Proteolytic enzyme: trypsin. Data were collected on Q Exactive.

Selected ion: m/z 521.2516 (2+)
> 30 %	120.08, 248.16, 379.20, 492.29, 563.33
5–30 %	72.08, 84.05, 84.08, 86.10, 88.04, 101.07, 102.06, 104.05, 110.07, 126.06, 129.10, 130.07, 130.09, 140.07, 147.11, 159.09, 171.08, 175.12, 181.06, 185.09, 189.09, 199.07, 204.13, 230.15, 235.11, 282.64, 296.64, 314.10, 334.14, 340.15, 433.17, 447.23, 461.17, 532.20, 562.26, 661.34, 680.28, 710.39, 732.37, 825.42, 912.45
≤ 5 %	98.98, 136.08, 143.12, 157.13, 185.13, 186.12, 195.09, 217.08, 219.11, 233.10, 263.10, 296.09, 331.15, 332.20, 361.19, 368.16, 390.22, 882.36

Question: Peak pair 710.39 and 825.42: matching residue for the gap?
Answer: The separation is 115.03, consistent with aspartate (D) at residue mass 115.03.

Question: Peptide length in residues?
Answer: Length: 9 residues.

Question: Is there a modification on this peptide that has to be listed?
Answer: No, nothing to report.

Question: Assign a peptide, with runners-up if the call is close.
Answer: ESDFALMTK - 99%

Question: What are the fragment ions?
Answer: imm. E-H2O at 84.05; imm. K-NH3 at 84.08; imm. L/I at 86.10; imm. D at 88.04; a1 at 102.06; imm. M at 104.05; imm. F at 120.08; y1-H2O at 129.10; y1-NH3 at 130.09; y1 at 147.11; internal AL-CO at 157.13; internal AL at 185.13; a2 at 189.09; b2-H2O at 199.07; b2 at 217.08; internal FA at 219.11; y2-H2O at 230.15; internal MT at 233.10; internal DF-CO at 235.11; y2 at 248.16; internal DF at 263.10; b3-H2O at 314.10; internal FAL at 332.20; internal DFA at 334.14; y3-H2O at 361.19; y3 at 379.20; b4-H2O at 461.17; y4 at 492.29; b5-H2O at 532.20; y5 at 563.33; y6 at 710.39; y7 at 825.42; y8 at 912.45

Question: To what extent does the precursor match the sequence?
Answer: The error is +3.6 ppm, given a calculated m/z of 521.2497.

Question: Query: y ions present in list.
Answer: y1, y2, y3, y4, y5, y6, y7 and y8.

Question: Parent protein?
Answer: Glutamine--fructose-6-phosphate aminotransferase [isomerizing] (glmS, Q7NA97), residues 385 to 393.

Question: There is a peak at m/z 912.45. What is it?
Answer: It is y8 at m/z 912.45: the last 8 residues (SDFALMTK), charge 1+.